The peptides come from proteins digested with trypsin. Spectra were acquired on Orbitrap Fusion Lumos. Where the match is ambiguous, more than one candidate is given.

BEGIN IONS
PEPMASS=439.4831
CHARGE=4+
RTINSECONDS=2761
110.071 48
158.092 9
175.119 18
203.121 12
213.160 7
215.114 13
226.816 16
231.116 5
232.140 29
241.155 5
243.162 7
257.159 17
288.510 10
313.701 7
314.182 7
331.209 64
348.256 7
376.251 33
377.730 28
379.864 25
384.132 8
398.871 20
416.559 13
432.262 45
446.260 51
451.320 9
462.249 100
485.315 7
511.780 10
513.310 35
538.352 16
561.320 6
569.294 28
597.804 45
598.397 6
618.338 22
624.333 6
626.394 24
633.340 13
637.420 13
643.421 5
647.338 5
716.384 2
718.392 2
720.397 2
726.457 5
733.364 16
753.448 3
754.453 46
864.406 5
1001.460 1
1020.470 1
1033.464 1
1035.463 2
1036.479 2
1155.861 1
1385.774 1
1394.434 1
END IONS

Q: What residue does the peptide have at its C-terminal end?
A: R, arginine.

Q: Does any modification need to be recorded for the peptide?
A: Reportable modification: yes; a TMTpro tag on the N-terminus.

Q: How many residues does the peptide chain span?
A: Length: 13 residues.

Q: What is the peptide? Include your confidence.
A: {"[+304.2071]-AHLQHMDGVMVGR": "99%"}

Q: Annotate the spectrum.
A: {"110.071": "imm H", "158.092": "y1-17", "175.119": "y1", "203.121": "VM-28 internal", "215.114": "y2-17", "231.116": "VM internal", "232.140": "y2", "257.159": "b2^2", "313.701": "b3^2", "314.182": "y3-17", "331.209": "y3", "348.256": "a1", "376.251": "b1", "377.730": "b4^2", "379.864": "b7^3", "384.132": "HMD internal", "398.871": "b8^3", "446.260": "b5^2", "462.249": "y4", "485.315": "a2", "511.780": "b6^2", "513.310": "b2", "561.320": "y5", "569.294": "b7^2", "597.804": "b8^2", "598.397": "a3", "618.338": "y6", "626.394": "b3", "647.338": "b9^2", "726.457": "a4", "733.364": "y7", "754.453": "b4", "864.406": "y8", "1001.460": "y9"}

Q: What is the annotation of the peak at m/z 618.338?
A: What appears at m/z 618.338 is y6, namely the last 6 residues (GVMVGR), charge 1+.

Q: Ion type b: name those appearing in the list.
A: b1, b2, b3, b4, b5, b6, b7, b8 and b9.

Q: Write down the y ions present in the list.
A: y1, y2, y3, y4, y5, y6, y7, y8 and y9.

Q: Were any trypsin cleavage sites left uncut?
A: None.